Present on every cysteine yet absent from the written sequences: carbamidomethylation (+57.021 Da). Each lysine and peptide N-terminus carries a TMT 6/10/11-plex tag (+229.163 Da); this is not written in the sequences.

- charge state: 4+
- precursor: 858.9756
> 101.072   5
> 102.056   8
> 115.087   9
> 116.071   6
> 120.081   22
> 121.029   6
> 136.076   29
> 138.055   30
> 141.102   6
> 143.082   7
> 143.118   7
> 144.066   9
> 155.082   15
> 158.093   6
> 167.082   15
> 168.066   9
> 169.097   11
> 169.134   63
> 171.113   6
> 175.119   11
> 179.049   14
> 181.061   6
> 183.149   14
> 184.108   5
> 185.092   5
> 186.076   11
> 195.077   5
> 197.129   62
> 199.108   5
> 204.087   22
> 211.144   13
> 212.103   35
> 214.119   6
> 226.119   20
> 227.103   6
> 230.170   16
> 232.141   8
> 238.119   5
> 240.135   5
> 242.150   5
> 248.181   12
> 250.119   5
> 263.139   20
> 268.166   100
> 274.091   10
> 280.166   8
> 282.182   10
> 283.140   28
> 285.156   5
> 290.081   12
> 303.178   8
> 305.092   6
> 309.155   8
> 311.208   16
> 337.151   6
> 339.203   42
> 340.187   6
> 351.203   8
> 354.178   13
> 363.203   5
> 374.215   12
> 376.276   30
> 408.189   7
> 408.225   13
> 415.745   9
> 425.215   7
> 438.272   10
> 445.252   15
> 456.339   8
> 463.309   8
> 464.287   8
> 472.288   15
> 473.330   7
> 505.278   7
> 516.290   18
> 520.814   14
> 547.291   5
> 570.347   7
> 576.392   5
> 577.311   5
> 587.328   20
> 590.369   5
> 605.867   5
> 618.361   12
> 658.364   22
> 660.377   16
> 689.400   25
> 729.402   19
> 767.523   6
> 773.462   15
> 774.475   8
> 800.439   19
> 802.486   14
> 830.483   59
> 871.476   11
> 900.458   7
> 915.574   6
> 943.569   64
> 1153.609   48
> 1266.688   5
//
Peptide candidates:
- ETSLLGLPVAAVPGALS[+79.9663]PLAIPNAAAAAAAAAAGR 98%
Modified residues: phosphorylation on S17
Precursor mass error: -0.3 ppm
Backbone bonds with an ion: 18 of 34
Fragment ions: 175.119: y1; 232.141: y2; 303.178: y3; 374.215: y4; 445.252: y5; 516.290: y6; 587.328: y7; 658.364: y8; 729.402: y9; 800.439: y10; 871.476: y11; 1153.609: y14; 577.311: y14++; 1266.688: y15; 547.291: b3; 660.377: b4; 773.462: b5; 830.483: b6; 943.569: b7; 158.093: y1-NH3; 802.486: a6; 915.574: a7; 214.119: int AAA; 226.119: int PGA; 242.150: int VAA; 268.166: int GLP; 282.182: int PLA; 283.140: int PNA; 285.156: int AAAA; 339.203: int PVAA; 354.178: int PNAA; 425.215: int PNAAA; 438.272: int PVAAV; 102.056: immonium E; 230.170: cleaved tag; 774.475: b5 M+1

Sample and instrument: Organism of origin: Homo sapiens. The study examines how estrogen signaling in breast cancer cells acts upstream and downstream of mTORC1 by comparing phosphoproteomes of cells treated with estrogen alone or with estrogen plus the mTOR inhibitor rapamycin. The samples were TMT-labelled and pooled, and each run holds all conditions mixed. The instrument used was Q Exactive.